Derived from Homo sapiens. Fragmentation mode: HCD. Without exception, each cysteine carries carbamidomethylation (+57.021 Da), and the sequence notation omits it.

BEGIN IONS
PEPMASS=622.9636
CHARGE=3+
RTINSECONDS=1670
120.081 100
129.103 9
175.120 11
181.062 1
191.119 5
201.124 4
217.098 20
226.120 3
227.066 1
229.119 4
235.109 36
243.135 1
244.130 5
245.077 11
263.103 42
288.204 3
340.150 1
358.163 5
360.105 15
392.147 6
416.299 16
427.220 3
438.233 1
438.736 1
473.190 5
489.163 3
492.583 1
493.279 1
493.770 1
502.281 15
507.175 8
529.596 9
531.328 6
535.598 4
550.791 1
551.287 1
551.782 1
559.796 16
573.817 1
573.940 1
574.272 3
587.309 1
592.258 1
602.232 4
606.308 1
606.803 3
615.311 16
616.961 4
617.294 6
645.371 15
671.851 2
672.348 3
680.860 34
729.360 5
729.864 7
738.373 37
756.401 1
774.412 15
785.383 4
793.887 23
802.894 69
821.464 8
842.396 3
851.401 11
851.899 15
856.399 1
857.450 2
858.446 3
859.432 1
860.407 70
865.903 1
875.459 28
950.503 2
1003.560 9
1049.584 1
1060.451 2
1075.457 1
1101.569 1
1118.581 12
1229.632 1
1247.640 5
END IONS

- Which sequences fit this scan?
  FDEDLEDKTENDKIR (99%)

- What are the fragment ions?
  imm F at 120.08 | y14²⁺ at 860.41 | y13²⁺ at 802.89 | b2 at 263.10 | y12²⁺ at 738.37 | a2 at 235.11 | y11²⁺ at 680.86 | y7 at 875.46 | y13-H2O²⁺ at 793.89 | y3 at 416.30 | y9²⁺ at 559.80 | y10-H2O²⁺ at 615.31 | y6 at 774.41 | internal-DED at 360.11 | y14-NH3²⁺ at 851.90 | y5 at 645.37 | y8²⁺ at 502.28 | y9 at 1118.58 | y14-H2O²⁺ at 851.40 | internal-DE at 245.08 | y1 at 175.12 | y8 at 1003.56 | b4 at 507.18 | y12-NH3²⁺ at 729.86 | b3 at 392.15 | y4 at 531.33 | precursor-NH3³⁺ at 617.29 | internal-EDL at 358.16 | internal-DK at 244.13 | internal-DEDL at 473.19 | y12-H2O²⁺ at 729.36 | y13³⁺ at 535.60 | internal-DL-CO at 201.12 | precursor-H2O³⁺ at 616.96 | internal-DL at 229.12 | y2 at 288.20 | b4-H2O at 489.16 | y11-NH3²⁺ at 672.35 | y7-H2O at 857.45 | y11-H2O²⁺ at 671.85 | y9-NH3²⁺ at 551.29 | y9-H2O²⁺ at 550.79 | internal-DE-H2O at 227.07 | y12³⁺ at 492.58 | internal-EDL-H2O at 340.15 | internal-LE at 243.14 | y7²⁺ at 438.23 | y6-H2O at 756.40 | y8-NH3²⁺ at 493.77 | y14³⁺ at 573.94 | y8-H2O²⁺ at 493.28 | b9-H2O at 1075.46